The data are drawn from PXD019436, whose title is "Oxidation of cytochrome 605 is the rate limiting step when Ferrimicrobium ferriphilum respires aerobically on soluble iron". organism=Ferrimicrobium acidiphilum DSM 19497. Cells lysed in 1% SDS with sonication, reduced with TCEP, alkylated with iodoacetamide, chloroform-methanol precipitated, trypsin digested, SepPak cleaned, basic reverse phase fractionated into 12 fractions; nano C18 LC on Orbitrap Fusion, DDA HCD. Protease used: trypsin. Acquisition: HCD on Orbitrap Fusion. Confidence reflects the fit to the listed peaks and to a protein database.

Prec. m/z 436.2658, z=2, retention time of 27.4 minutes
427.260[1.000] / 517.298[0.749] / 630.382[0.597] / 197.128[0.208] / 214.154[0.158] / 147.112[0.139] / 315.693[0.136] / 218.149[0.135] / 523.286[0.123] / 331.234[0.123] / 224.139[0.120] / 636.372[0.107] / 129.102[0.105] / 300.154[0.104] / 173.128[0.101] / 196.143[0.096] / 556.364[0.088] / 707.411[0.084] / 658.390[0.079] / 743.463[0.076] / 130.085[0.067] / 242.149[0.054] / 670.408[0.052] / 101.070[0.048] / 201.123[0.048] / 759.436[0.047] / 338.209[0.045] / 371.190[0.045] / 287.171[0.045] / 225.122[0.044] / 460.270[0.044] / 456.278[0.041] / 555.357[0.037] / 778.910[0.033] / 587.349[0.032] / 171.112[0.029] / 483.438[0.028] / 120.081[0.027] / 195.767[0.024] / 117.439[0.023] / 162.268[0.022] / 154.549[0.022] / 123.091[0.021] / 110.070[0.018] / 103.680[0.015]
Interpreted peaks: 147.11 -> y1 | 218.15 -> y2 | 331.23 -> y3 | 460.27 -> y4 | 517.30 -> y5 | 630.38 -> y6 | 315.69 -> y6^2+ | 743.46 -> y7 | 242.15 -> b2 | 129.10 -> y1-H2O | 130.09 -> y1-NH3 | 201.12 -> y2-NH3 | 224.14 -> b2-H2O | 225.12 -> b2-NH3 | 338.21 -> b3-NH3 | 523.29 -> b5-H2O | 636.37 -> b6-H2O | 707.41 -> b7-H2O | 101.07 -> a1 | 214.15 -> a2 | 427.26 -> prec-H2O^2+ | 171.11 -> int(LG) | 300.15 -> int(LGE) | 371.19 -> int(GELA)
Candidates: {"QLLGELAK": 0.99}
Modified residues: none | Formula: C39H70N10O12 | Calculated monoisotopic mass: 870.5175 Da | Explained intensity: 80% | Bonds covered: 7 of 7 | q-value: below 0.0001 | Protein match: ATP-dependent zinc metalloprotease FtsH (ftsH2, A0A0D8FQF6) | Position in protein: 354-361 | Species: Ferrimicrobium acidiphilum | Order not shown by the fragments: none